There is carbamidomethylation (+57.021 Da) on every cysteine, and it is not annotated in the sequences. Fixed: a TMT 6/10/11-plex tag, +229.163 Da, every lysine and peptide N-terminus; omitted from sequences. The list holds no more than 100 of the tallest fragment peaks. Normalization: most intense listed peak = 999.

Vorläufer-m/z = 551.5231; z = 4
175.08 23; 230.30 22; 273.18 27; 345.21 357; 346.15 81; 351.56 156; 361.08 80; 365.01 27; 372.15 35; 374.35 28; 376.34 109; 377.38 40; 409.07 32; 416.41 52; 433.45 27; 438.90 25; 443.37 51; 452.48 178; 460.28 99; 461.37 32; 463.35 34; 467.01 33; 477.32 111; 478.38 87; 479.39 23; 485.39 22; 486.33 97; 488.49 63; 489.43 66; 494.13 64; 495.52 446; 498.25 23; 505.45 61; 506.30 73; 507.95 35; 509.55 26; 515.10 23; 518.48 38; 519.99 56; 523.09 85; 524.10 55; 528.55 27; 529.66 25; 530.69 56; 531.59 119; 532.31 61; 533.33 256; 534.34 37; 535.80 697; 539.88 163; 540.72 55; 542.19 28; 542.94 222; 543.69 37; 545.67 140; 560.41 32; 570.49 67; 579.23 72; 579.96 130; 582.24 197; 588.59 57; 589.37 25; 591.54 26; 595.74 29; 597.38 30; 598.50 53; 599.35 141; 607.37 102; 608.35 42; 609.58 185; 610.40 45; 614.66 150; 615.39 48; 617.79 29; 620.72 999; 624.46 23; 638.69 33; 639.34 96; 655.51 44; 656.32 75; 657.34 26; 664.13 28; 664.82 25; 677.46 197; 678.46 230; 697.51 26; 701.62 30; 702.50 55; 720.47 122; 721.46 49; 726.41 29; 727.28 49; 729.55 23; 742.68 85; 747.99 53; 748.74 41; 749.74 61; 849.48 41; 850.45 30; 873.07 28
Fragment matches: y(1) (175.08), y(3) (361.08), y(4) (460.28), y(5) (607.37), y(6) (720.47), y(7) (849.48), y(15)(3+) (620.72), b(1) (345.21), b(8)(2+) (609.58), b(9)(3+) (452.48), b(10)(2+) (742.68), b(10)(3+) (495.52), b(11)(3+) (533.33), b(12)(3+) (582.24), y(4) M+1 (461.37), y(5) M+1 (608.35), y(6) M+1 (721.46)
Best candidate: DMRDEVLEHELM(+15.99)VADR (prob. 0.99)
Elemental formula: C88[13C]4H152N25[15N]O32S2
Calculated mass: 2202.0612 Da
Mass error: +1.0 ppm
Cleavages seen: 8 of 15
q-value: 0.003
Protein match: Microspherule protein 1 (MCRS1, Q96EZ8)
Taxon: Homo sapiens
Observed mass: 2202.063 Da

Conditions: The biological material was derived from Homo sapiens. Sample conditions: run type: fraction series; strain: Jurkat; material: cells; health: T-cell acute lymphoblastic leukemia cell line; time: 4 hours; tmt channels: vehicle (DMSO) x3, ALV1 1 µM, ALV2 1 µM; fraction: 16. Proteins were digested with trypsin. Which instrument and fragmentation? Orbitrap Fusion Lumos and CID. Fragments were measured at unit resolution, so match them within 0.5 m/z.